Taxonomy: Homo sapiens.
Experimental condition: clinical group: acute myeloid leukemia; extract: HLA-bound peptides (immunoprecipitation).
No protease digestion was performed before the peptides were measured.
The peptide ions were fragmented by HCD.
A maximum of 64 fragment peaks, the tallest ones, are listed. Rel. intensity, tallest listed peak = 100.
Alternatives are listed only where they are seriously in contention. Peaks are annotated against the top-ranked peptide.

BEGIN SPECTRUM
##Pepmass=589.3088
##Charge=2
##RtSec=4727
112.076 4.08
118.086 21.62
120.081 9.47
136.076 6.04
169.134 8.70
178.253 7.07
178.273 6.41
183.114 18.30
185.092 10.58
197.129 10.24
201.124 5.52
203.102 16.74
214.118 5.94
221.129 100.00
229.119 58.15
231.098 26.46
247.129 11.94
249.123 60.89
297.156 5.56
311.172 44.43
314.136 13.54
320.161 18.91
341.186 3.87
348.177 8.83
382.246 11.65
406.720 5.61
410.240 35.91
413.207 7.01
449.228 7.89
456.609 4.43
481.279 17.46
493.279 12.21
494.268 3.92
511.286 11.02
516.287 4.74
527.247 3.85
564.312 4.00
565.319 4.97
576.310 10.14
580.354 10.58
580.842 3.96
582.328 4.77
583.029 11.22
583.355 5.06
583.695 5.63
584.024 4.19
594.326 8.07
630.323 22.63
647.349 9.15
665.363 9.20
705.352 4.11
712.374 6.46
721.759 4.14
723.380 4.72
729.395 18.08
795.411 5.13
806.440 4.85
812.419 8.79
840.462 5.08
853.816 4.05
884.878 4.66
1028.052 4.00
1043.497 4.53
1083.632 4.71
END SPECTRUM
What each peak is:
- y_1, 118.086
- imm. F, 120.081
- internal PV-CO, 169.134
- internal VT-H2O, 183.114
- internal TT-H2O, 185.092
- internal PV, 197.129
- internal VT, 201.124
- internal TT, 203.102
- internal VN, 214.118
- a_2, 221.129
- y_2-H2O, 229.119
- internal TE, 231.098
- y_2, 247.129
- b_2, 249.123
- internal PVN, 311.172
- b_3, 320.161
- y_3, 348.177
- internal PVNV, 410.240
- y_4, 449.228
- internal PVNVT, 511.286
- b_5, 516.287
- b_6, 630.323
- b_7-NH3, 712.374
- b_7, 729.395
- b_10-NH3, 1043.497
Proposed sequence: TFAPVNVTTEV
Match probability: 99%
Modifications: none
Molecular formula: C53H84N12O18
Calculated monoisotopic mass: 1176.6027 Da
Mass error: +0.3 ppm
Explained intensity: 68%
Bonds covered: 8 of 10
Measured neutral mass: 1176.603 Da